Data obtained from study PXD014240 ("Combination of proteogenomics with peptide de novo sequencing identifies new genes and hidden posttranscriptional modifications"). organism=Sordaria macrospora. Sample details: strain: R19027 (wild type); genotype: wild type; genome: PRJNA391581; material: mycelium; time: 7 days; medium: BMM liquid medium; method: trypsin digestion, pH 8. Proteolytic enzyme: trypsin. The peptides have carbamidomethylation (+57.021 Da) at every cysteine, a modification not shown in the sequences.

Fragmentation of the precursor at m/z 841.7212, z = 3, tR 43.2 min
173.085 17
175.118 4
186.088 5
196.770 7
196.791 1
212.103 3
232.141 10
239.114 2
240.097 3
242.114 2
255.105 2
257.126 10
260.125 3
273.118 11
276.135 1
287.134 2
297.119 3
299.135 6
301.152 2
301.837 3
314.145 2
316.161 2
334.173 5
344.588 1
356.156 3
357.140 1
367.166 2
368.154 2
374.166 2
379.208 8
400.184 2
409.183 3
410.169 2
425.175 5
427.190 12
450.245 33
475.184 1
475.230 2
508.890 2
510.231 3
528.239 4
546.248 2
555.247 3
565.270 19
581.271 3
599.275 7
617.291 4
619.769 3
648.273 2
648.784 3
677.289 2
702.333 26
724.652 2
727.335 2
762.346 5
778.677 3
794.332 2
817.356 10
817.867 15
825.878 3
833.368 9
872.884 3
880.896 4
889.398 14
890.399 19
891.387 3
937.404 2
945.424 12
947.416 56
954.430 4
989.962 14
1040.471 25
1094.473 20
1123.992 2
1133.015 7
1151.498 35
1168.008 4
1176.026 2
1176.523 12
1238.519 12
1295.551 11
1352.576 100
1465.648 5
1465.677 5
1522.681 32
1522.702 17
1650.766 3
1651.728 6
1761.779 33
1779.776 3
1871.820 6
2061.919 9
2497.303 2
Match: TASGQTAQQQGLGGSGFGGMHDAFGR
Probability: 0.99
Competing matches: none in contention
PTMs: none
Calculated mass: 2522.1357 Da
Explained intensity: 73%
Cleavages seen: 21 of 25
From protein: RNA polymerase II degradation factor 1 (SMACR_00817, A0A8S9A1L1)
Residues: 820-845
Organism: Sordaria macrospora
Observed mass: 2522.142 Da
Residues the ladder does not order: T1-A2, G4-T6
Fragment matches: 175.118 = y(1) | 232.141 = y(2) | 379.208 = y(3) | 450.245 = y(4) | 565.270 = y(5) | 702.333 = y(6) | 833.368 = y(7) | 890.399 = y(8) | 947.416 = y(9) | 1094.473 = y(10) | 1151.498 = y(11) | 1238.519 = y(12) | 619.769 = y(12)++ | 1295.551 = y(13) | 648.273 = y(13)++ | 1352.576 = y(14) | 1465.677 = y(15) | 1522.681 = y(16) | 1650.766 = y(17) | 825.878 = y(17)++ | 1176.026 = y(24)++ | 260.125 = b(3) | 546.248 = b(6) | 617.291 = b(7) | 817.356 = y(17)-NH3++ | 1761.779 = y(18)-NH3 | 880.896 = y(18)-H2O++ | 945.424 = y(19)-NH3++ | 2061.919 = y(21)-NH3 | 1123.992 = y(23)-NH3++ | 242.114 = b(3)-H2O | 299.135 = b(4)-H2O | 427.190 = b(5)-H2O | 528.239 = b(6)-H2O | 599.275 = b(7)-H2O | 727.335 = b(8)-H2O | 1040.471 = b(11)-H2O | 186.088 = int(GQ) | 257.126 = int(QQ) | 273.118 = int(SGQ) | 276.135 = int(AFG) | 287.134 = int(GQT) | 301.152 = int(QTA) | 314.145 = int(QQG) | 374.166 = int(SGQT)